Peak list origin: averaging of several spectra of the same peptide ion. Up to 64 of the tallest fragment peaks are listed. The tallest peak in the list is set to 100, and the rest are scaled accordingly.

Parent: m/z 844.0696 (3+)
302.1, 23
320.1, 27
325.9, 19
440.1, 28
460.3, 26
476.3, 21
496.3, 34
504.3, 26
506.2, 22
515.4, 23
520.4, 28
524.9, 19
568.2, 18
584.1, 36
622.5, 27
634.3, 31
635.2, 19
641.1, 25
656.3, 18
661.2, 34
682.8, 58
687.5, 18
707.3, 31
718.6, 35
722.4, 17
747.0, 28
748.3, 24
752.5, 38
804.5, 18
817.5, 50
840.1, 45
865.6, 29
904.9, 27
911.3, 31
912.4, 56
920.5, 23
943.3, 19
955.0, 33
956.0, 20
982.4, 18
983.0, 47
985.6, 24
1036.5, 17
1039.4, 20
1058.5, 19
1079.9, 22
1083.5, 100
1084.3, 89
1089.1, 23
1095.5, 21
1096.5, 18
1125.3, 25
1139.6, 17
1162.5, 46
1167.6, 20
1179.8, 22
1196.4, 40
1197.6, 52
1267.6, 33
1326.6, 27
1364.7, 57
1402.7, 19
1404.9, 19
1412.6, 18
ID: NPEVQALLN(+0.98)DAPALGDYLDEESR - 99%
Modified residues: deamidation on N9; Calculated monoisotopic mass: 2529.1871 Da; Bond coverage: 12 of 22; Organism: Escherichia coli
Peak labels: 440.1 [b4] | 520.4 [y4] | 568.2 [b5] | 584.1 [b11++] | 634.3 [y11++] | 682.8 [y12++] | 718.6 [y13++] | 748.3 [y6] | 752.5 [b7] | 865.6 [b8] | 911.3 [y7] | 982.4 [y18++] | 1083.5 [y9] | 1095.5 [b10 or y20++] | 1196.4 [y10] | 1267.6 [y11] | 1364.7 [y12]

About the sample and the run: Taxon: Escherichia coli. Fragmentation technique: HCD. The fragment scans are low resolution (about ±0.5 m/z).